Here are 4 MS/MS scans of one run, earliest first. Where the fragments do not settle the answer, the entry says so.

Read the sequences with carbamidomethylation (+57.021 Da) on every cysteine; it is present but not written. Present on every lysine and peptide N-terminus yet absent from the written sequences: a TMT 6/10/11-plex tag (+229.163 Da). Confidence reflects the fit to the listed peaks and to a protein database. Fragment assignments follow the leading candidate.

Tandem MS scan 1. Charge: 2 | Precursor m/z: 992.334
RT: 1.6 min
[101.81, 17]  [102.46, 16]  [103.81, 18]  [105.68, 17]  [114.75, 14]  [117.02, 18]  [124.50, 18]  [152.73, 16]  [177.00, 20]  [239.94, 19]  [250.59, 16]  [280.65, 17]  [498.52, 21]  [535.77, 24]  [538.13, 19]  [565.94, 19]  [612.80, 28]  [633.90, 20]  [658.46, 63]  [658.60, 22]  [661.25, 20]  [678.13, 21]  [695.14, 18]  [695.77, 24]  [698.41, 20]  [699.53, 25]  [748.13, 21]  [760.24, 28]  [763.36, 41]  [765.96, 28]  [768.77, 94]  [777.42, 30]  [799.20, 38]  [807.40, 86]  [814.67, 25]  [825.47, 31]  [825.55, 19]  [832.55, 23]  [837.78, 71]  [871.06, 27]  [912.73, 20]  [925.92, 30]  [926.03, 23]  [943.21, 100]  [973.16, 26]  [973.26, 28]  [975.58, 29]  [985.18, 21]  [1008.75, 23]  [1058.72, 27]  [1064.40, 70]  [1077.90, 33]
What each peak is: none
Ranked matches: unassigned

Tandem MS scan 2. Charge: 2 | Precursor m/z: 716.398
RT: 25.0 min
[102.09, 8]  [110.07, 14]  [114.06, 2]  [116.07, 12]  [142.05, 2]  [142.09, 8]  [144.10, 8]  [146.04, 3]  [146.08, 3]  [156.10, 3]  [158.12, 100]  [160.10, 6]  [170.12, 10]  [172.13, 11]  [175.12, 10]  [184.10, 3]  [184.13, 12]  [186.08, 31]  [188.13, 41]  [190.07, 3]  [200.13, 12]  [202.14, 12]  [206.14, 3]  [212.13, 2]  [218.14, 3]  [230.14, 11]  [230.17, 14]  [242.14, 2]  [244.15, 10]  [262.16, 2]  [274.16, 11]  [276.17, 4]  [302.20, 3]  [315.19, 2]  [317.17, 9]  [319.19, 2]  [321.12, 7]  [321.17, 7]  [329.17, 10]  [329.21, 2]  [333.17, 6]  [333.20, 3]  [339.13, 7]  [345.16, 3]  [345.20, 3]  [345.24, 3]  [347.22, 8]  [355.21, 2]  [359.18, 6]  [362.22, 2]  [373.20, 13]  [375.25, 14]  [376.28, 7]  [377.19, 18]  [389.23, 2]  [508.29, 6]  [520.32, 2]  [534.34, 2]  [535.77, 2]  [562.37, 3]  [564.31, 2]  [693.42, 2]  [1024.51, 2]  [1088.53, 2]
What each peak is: none
Ranked matches: unassigned

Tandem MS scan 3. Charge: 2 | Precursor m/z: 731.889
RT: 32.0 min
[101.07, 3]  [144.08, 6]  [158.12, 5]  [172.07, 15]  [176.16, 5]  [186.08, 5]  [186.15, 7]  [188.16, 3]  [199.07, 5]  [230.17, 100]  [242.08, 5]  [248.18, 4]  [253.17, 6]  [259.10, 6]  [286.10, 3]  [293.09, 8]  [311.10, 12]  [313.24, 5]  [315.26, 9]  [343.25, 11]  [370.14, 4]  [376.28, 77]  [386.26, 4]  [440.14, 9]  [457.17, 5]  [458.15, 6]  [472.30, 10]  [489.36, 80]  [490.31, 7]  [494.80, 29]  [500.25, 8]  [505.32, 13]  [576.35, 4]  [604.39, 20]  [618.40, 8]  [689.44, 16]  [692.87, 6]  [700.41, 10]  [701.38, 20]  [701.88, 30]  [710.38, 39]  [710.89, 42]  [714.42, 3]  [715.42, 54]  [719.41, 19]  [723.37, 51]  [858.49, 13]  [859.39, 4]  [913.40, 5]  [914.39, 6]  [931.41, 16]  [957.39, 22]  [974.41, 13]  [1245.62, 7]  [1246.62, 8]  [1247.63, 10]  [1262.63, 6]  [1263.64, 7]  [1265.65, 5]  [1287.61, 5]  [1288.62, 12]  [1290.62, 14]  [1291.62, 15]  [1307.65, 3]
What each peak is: none
Ranked matches: no peptide assigned

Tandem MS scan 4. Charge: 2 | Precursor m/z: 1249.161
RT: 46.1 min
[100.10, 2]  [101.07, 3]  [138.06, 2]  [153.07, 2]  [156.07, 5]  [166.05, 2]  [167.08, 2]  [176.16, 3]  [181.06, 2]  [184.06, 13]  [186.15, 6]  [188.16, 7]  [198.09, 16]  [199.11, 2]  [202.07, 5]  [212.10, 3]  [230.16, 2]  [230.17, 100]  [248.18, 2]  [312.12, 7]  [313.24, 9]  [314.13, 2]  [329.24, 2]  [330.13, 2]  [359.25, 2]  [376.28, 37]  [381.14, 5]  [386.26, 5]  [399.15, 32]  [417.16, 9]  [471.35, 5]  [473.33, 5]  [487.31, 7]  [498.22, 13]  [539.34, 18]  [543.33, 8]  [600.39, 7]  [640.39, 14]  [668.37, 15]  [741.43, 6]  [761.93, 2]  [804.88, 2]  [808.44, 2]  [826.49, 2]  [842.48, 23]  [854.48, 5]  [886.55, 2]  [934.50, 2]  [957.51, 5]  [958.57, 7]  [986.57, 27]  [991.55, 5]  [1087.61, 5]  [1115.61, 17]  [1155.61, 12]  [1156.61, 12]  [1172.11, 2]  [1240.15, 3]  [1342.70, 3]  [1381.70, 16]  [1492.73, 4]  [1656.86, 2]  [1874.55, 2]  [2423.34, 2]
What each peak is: none
Ranked matches: none found

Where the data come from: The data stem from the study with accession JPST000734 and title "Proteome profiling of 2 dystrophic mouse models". Species of origin: Mus musculus. Conditions of this sample: strain: C57BL/6 background; material: tibialis anterior muscle; health: mixed: healthy and Duchenne muscular dystrophy models; time: 16 weeks of age; multiplexed genotypes: wild type, mdx, mdx52 (3 mice each); fraction: IEF fraction 17. The digestion used trypsin. Instrument used: Q Exactive. Fragmentation used: HCD.